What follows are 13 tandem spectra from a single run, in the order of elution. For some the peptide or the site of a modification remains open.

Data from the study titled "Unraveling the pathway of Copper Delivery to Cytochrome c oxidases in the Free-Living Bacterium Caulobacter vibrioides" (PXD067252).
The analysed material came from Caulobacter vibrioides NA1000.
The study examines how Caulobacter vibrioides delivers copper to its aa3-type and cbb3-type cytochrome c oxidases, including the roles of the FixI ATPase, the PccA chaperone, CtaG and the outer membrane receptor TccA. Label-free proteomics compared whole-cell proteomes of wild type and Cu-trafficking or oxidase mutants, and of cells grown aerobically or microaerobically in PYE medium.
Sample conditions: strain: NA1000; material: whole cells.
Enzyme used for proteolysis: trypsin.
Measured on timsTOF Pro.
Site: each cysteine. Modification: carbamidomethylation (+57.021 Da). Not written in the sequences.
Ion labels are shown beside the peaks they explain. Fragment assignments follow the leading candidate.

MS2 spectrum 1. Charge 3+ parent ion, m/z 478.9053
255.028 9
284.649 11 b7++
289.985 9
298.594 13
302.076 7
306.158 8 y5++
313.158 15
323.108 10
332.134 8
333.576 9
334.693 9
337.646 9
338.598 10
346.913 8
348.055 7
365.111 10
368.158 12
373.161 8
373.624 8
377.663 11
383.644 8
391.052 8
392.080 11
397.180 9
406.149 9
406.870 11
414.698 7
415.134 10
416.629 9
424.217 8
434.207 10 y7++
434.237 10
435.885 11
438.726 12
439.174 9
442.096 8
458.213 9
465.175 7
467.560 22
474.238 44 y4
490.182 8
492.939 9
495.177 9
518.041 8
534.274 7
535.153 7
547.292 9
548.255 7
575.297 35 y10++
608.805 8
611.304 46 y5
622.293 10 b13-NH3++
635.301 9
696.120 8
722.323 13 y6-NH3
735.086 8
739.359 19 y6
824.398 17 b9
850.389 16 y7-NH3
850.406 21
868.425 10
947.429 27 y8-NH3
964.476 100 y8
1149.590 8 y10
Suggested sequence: GGNGGKPQQHNANR
Match probability: 0.90

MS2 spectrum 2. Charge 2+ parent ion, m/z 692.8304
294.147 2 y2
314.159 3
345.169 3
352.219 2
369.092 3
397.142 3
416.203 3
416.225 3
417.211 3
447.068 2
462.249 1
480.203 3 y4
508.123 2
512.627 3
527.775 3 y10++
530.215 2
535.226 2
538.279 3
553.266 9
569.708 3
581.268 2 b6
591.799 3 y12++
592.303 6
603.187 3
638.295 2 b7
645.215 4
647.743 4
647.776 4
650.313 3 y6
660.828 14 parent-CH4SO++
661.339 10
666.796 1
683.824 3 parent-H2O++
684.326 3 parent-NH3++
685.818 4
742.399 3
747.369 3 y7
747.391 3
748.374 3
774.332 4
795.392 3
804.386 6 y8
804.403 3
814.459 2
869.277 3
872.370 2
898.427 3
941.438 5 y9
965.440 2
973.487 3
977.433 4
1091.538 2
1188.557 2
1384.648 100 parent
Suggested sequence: SDGALHGPGIADM[+15.9949]K
Match probability: 0.90

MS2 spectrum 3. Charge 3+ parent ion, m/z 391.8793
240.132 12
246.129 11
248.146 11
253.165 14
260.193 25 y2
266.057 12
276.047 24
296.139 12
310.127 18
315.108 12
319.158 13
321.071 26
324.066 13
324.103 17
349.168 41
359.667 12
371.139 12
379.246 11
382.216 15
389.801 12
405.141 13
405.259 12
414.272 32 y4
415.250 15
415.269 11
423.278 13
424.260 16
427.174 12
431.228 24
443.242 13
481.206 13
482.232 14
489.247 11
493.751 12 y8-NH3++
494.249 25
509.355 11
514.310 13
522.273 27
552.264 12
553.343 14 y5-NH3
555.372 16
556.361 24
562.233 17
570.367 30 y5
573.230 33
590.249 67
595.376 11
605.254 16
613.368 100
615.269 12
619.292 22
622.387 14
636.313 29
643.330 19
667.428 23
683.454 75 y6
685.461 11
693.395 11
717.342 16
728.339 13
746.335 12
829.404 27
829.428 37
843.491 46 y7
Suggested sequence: GICCLRPGIK
Match probability: 0.98

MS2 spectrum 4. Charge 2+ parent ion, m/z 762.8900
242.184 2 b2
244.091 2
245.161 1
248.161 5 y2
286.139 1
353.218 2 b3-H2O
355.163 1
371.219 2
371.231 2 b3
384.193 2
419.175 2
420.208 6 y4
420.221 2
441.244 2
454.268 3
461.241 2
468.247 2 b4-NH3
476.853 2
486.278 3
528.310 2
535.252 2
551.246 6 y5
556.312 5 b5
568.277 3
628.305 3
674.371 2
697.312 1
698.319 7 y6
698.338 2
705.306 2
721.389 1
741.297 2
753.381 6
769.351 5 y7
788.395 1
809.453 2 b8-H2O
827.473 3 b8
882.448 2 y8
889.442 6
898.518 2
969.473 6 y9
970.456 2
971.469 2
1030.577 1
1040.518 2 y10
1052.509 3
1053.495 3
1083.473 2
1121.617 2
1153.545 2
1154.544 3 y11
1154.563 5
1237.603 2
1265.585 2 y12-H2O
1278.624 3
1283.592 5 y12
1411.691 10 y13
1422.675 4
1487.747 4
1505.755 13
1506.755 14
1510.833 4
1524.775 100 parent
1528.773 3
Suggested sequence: LKENASIAFMGDTK
Match probability: 0.99

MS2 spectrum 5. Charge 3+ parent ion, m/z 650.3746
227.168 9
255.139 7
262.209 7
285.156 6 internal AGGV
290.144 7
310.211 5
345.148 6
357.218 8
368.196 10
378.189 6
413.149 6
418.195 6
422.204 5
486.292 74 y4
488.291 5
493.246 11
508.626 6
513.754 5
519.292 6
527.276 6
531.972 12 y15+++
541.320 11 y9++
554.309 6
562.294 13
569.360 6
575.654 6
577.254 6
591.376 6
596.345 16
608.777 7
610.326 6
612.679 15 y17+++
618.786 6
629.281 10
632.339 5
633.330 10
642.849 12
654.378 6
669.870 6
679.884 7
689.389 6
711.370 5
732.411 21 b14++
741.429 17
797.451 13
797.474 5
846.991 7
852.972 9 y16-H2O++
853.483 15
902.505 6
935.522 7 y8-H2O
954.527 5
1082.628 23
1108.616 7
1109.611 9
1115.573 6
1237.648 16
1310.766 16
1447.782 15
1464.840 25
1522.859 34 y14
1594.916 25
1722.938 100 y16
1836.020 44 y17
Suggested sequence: LLEAGGVLDKRPVDPELK
Match probability: 0.90

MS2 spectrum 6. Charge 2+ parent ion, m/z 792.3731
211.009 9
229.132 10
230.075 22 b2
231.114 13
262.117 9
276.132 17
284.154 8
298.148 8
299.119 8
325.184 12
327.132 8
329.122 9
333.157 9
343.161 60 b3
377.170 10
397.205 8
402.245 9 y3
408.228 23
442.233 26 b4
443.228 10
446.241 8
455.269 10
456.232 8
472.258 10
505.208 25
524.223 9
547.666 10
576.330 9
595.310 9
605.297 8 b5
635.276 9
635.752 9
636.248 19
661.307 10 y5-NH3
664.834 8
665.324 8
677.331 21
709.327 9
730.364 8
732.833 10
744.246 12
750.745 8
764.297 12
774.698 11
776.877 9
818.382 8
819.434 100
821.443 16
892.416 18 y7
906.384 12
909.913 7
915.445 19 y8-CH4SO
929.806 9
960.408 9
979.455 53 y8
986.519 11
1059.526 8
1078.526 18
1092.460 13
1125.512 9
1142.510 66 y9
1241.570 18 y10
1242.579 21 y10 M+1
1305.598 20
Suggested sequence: DNLVYSVDEM[+15.9949]VQR
Match probability: 0.99

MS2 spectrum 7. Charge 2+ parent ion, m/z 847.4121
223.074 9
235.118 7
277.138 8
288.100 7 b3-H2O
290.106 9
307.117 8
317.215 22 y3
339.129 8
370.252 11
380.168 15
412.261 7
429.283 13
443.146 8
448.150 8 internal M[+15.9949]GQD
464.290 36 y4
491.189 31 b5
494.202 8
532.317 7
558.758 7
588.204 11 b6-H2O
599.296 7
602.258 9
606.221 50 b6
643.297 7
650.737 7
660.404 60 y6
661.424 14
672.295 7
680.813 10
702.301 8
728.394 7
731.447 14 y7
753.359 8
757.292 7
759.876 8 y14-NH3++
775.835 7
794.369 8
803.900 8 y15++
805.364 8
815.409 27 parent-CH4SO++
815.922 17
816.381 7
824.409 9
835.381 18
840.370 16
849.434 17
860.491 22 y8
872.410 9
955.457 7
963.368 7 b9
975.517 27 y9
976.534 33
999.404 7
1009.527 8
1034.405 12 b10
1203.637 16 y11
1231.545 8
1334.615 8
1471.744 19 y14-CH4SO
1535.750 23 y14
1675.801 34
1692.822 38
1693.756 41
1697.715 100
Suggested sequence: SAM[+15.9949]GQDIDEAPVFLGK
Match probability: 0.99

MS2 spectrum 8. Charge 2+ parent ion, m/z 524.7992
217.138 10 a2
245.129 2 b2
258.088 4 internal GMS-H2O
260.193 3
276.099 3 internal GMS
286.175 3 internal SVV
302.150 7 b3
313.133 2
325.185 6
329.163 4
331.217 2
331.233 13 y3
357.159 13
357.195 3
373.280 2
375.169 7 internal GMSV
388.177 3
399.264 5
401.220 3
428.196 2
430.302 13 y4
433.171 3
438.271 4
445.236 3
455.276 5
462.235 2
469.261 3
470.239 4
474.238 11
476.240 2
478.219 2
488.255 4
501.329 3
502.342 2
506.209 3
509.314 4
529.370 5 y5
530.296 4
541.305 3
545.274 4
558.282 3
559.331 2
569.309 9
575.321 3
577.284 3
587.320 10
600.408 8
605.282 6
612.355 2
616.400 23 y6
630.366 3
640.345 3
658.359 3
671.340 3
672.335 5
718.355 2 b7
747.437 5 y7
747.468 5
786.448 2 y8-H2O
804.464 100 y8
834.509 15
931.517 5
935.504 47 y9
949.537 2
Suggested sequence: IMGMSVVLAK
Match probability: 0.99
Looks chimeric with: TDSFVQILK, charge 2, m/z 525.79; its peaks: y3 373.28, y5 600.41, y7 834.51, y8 949.54

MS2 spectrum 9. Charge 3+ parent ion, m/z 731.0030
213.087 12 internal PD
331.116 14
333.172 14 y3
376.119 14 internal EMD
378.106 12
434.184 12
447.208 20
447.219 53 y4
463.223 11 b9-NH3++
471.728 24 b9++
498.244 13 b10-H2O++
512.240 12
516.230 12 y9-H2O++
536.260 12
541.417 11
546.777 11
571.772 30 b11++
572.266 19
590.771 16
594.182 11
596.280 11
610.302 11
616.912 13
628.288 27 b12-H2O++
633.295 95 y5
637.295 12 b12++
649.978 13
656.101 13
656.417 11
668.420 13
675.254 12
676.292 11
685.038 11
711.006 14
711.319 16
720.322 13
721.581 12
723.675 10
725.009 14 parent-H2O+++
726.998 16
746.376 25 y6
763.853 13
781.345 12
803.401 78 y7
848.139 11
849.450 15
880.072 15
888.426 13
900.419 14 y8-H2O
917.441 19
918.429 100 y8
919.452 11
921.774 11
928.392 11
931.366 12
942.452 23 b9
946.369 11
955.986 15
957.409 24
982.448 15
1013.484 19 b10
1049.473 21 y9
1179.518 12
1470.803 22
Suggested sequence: GKTPDQSDLAEMDGLWNDAK
Match probability: 0.90

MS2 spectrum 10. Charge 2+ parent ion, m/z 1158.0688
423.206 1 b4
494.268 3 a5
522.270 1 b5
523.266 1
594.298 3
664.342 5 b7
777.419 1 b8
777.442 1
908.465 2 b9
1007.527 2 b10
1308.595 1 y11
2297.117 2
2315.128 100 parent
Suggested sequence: LGDHVAAIMVTNPNTCGLFER
Match probability: 0.90

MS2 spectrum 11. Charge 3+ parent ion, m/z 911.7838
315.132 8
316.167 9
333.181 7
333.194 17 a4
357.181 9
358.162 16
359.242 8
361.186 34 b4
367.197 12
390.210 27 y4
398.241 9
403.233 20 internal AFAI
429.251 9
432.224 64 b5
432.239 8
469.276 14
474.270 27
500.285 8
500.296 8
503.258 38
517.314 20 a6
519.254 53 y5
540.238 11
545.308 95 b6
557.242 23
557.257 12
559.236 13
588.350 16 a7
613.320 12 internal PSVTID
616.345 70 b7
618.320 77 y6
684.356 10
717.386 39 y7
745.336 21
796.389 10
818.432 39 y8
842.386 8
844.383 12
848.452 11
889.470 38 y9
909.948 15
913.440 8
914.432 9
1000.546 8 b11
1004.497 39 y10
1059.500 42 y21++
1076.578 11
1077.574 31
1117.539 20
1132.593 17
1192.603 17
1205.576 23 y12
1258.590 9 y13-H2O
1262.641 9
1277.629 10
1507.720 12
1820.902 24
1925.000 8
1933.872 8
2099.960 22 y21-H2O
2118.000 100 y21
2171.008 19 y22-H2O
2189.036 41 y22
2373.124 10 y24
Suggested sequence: AAAFAIAPSVTIDNDASNDATVVEASGR
Match probability: 0.99

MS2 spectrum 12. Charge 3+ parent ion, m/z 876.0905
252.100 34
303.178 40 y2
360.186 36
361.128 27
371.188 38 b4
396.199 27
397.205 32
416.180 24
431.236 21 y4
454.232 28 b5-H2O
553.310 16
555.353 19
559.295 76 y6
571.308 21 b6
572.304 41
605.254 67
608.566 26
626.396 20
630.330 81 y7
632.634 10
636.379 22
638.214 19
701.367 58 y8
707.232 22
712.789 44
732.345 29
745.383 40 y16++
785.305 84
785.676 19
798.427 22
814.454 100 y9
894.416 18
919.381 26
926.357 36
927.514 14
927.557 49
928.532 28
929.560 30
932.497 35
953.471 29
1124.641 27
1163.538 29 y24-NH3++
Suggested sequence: SPVSTVCM[+15.9949]GMAASM[+15.9949]GSLLLAAGAAGQR
Match probability: 0.40
Runners-up: SPVSTVCMGM[+15.9949]AASM[+15.9949]GSLLLAAGAAGQR 0.30; SPVSTVCM[+15.9949]GM[+15.9949]AASMGSLLLAAGAAGQR 0.20

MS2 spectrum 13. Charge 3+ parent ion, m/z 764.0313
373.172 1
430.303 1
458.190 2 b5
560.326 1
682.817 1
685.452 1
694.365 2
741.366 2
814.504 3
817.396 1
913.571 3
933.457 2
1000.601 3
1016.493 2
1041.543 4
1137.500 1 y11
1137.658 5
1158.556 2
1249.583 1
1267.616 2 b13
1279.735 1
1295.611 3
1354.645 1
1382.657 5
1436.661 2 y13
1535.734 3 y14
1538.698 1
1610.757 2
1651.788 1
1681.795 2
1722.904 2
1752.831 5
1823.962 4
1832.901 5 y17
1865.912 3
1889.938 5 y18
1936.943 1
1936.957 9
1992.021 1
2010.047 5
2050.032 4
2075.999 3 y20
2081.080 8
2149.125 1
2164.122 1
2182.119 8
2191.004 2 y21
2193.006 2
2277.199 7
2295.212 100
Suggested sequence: VDGEGPTVVWLGGFHSDMTGTK
Match probability: 0.90